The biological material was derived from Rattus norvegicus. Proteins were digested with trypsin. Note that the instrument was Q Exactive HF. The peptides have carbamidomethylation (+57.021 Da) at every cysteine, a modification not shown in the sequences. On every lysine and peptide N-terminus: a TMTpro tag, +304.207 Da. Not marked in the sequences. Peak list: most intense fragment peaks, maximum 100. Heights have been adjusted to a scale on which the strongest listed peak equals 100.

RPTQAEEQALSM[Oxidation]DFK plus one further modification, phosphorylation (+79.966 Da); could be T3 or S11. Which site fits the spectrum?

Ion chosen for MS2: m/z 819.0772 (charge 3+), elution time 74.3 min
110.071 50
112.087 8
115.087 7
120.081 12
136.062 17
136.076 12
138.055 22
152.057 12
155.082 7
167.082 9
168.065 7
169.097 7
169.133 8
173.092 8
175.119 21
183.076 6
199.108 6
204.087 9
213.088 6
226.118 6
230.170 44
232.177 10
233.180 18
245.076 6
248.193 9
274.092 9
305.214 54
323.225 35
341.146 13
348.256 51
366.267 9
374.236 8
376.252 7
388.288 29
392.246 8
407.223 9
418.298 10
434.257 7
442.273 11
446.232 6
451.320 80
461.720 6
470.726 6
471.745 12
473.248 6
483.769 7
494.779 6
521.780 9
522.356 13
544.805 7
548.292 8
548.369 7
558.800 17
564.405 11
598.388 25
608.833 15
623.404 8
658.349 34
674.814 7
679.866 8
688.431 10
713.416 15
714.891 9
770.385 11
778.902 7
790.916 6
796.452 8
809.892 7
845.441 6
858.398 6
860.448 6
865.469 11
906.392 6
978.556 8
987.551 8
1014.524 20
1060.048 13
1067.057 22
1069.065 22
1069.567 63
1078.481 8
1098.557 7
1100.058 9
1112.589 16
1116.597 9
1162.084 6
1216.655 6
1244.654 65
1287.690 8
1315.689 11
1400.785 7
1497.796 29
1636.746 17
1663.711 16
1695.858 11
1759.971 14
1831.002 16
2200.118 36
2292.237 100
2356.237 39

There is a fit between b7++ at 558.800, b9++ at 658.349 and b8 at 1244.654 and S11, and none between b7++ at 558.800, b9++ at 658.349 and b8 at 1244.654 and T3. The position is S11, as in RPTQAEEQALS[Phospho]M[Oxidation]DFK.

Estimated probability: 99%
Peak assignments: 451.320 y1, 598.388 y2, 713.416 y3, 860.448 y4, 987.551 b6, 1116.597 b7, 558.800 b7++, 1244.654 b8, 1315.689 b9, 658.349 b9++, 714.891 b10++, 796.452 y4-CH4SO, 521.780 y6-H3PO4++, 1497.796 b11-H3PO4, 1216.655 a8, 1287.690 a9, 112.087 imm R-NH3, 120.081 imm F, 305.214 whole tag